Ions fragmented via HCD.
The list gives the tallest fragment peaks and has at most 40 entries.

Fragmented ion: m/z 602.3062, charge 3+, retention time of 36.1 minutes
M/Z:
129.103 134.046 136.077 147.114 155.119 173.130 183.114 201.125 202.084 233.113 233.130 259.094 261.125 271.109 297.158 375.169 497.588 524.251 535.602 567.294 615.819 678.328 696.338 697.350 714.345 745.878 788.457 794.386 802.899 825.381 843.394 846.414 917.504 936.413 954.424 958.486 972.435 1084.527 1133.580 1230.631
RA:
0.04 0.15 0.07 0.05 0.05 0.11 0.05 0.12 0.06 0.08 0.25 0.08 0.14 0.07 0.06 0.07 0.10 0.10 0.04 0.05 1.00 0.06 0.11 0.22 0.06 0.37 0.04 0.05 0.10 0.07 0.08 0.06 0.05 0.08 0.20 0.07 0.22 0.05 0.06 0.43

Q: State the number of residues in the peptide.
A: It contains 16 residues.

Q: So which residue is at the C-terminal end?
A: Lysine, K.

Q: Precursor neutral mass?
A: 1803.897 Da, where the mass equals 3 times (m/z − 1.00728).

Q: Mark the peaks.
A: 147.114 -> y1; 788.457 -> y7; 917.504 -> y8; 1133.580 -> y10; 567.294 -> y10^2+; 1230.631 -> y11; 615.819 -> y11^2+; 697.350 -> y12^2+; 745.878 -> y13^2+; 497.588 -> y13^3+; 802.899 -> y14^2+; 535.602 -> y14^3+; 846.414 -> y15^2+; 201.125 -> b2; 794.386 -> b14^2+; 129.103 -> y1-18; 183.114 -> b2-18; 297.158 -> b3-18; 173.130 -> a2; 202.084 -> int. SN; 233.130 -> int. PY-28; 259.094 -> int. EE; 261.125 -> int. PY; 375.169 -> int. NPY; 136.077 -> Imm-Y

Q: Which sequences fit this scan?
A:
1. LSNPYPSEEAKEELAK | 99%